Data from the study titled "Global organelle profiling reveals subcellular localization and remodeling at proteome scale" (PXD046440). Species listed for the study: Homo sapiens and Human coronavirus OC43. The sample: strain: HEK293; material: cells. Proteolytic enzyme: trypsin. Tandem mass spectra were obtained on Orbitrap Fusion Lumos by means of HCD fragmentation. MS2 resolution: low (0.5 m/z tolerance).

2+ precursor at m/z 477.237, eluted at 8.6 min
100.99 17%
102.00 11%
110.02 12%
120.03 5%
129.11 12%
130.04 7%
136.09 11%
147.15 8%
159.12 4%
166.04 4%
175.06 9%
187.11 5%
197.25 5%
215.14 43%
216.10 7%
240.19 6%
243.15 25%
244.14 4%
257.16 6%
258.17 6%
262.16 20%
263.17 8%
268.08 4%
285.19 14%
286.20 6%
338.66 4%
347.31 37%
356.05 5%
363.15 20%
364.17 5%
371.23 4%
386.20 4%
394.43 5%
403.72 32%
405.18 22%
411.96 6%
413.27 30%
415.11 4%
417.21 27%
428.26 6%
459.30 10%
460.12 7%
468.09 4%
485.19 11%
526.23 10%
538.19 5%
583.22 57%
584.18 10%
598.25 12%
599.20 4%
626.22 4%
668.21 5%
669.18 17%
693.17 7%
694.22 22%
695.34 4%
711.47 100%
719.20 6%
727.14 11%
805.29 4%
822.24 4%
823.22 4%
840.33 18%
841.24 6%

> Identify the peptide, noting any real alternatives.
LEQGYTSR
Match probability: 0.99

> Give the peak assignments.
711.47 [y6], 583.22 [y5], 215.14 [a2], 347.31 [y6-18^2], 243.15 [b2], 694.22 [y6-17], 363.15 [y3], 262.16 [y2], 840.33 [y7], 136.09 [imm(Y)], 526.23 [y4], 584.18 [y5 M+1], 175.06 [y1], 841.24 [y7 M+1], 428.26 [b4], 364.17 [y3 M+1], 371.23 [b3], 695.34 [y6-17 M+1]

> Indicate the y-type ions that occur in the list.
y1, y2, y3, y4, y5, y6 and y7.

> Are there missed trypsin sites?
No missed cleavages.

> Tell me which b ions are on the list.
b2, b3 and b4.

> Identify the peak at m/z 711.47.
Ion y6 is the peak at m/z 711.47: the last 6 residues (QGYTSR), charge 1+.